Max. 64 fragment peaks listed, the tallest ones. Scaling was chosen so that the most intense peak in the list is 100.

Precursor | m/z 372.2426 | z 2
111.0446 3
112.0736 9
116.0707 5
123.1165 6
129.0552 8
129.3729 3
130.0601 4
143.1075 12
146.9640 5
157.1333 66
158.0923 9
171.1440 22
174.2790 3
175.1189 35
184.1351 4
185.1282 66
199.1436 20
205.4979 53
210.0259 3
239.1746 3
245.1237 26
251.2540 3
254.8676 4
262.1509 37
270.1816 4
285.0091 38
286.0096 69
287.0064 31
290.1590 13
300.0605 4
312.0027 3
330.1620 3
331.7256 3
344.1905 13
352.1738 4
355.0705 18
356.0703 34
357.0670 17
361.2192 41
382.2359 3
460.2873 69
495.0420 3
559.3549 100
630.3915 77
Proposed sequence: IAVVVSR 99%
Elemental formula: C33H62N10O9
Precursor error: +0.7 ppm
Explained intensity: 59%
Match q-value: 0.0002
From protein: 6,7-dimethyl-8-ribityllumazine synthase (ribH, Q8U4L8)
Location: 17-23
Organism: Pyrococcus furiosus
Observed mass: 742.471 Da
Order not shown by the fragments: none
Annotated peaks:
111.0446 3 unassigned
112.0736 9 unassigned
116.0707 5 unassigned
123.1165 6 unassigned
129.0552 8 unassigned
129.3729 3 unassigned
130.0601 4 unassigned
143.1075 12 unassigned
146.9640 5 unassigned
157.1333 66 a2
158.0923 9 y1-NH3
171.1440 22 unassigned
174.2790 3 unassigned
175.1189 35 y1
184.1351 4 unassigned
185.1282 66 b2
199.1436 20 int. VV
205.4979 53 unassigned
210.0259 3 unassigned
239.1746 3 unassigned
245.1237 26 y2-NH3
251.2540 3 unassigned
254.8676 4 unassigned
262.1509 37 y2
270.1816 4 int. AVV
285.0091 38 unassigned
286.0096 69 unassigned
287.0064 31 unassigned
290.1590 13 unassigned
300.0605 4 unassigned
312.0027 3 unassigned
330.1620 3 unassigned
331.7256 3 unassigned
344.1905 13 y3-NH3
352.1738 4 unassigned
355.0705 18 unassigned
356.0703 34 unassigned
357.0670 17 unassigned
361.2192 41 y3
382.2359 3 unassigned
460.2873 69 y4
495.0420 3 unassigned
559.3549 100 y5
630.3915 77 y6

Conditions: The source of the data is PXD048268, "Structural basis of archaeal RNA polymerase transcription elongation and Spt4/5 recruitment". The sample was obtained from Pyrococcus furiosus. Experimental condition: strain: HisOnly; material: His-tag affinity eluate from cell lysate; genotype: plasmid expressing 6xHis-tag only; treatment: pulldown bait: His-tag only (control); time: 12 hours growth; medium: half-strength SME with yeast extract, peptone, pyruvate; setting: 95 °C, anaerobic. Digestion enzyme: trypsin. Spectra from Q Exactive HF.